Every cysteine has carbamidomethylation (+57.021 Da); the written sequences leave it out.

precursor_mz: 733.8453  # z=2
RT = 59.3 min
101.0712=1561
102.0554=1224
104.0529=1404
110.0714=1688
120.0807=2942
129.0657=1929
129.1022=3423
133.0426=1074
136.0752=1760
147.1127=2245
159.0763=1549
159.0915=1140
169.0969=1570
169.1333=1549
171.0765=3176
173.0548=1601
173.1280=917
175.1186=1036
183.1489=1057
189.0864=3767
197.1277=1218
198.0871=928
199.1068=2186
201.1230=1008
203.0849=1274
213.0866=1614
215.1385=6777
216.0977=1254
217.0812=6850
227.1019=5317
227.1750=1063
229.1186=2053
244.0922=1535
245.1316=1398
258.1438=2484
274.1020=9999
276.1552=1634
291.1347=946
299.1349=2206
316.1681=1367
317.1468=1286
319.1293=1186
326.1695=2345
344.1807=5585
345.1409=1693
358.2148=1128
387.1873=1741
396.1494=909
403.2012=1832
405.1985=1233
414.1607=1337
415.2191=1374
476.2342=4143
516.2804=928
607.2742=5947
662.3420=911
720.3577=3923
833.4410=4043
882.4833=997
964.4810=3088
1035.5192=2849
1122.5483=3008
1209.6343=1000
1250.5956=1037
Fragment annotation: {"147.1127": "y1", "276.1552": "y2", "405.1985": "y3", "476.2342": "y4", "607.2742": "y5", "720.3577": "y6", "833.4410": "y7", "964.4810": "y8", "1035.5192": "y9", "1122.5483": "y10", "217.0812": "b2", "274.1020": "b3", "345.1409": "b4", "129.1022": "y1-H2O", "258.1438": "y2-H2O", "387.1873": "y3-H2O", "414.1607": "b5-H2O", "189.0864": "a2", "317.1468": "a4", "101.0712": "GA-CO internal", "129.0657": "GA internal", "159.0763": "AS internal", "173.0548": "DG internal", "198.0871": "GAS-H2O internal", "203.0849": "AM internal", "216.0977": "GAS internal", "227.1750": "LI internal", "244.0922": "DGA internal", "245.1316": "ML internal", "316.1681": "AML internal", "358.2148": "MLI internal", "403.2012": "SAML internal", "102.0554": "immonium E", "104.0529": "immonium M"}
Best hit: TDGASAMLIMAEEK, probability 99%
Chemical formula: C60H103N15O23S2 | Monoisotopic mass: 1465.6793 Da | From protein: Trifunctional enzyme subunit beta, mitochondrial (HADHB, P55084) | Protein positions: 312-325

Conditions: The sample under study is from Homo sapiens. Sample details: clinical group: rheumatoid arthritis; material: CD14+ monocytes; treatment: tocilizumab; time: 4 months; method: LC-MS/MS Q Exactive. Fragmentation mode: HCD.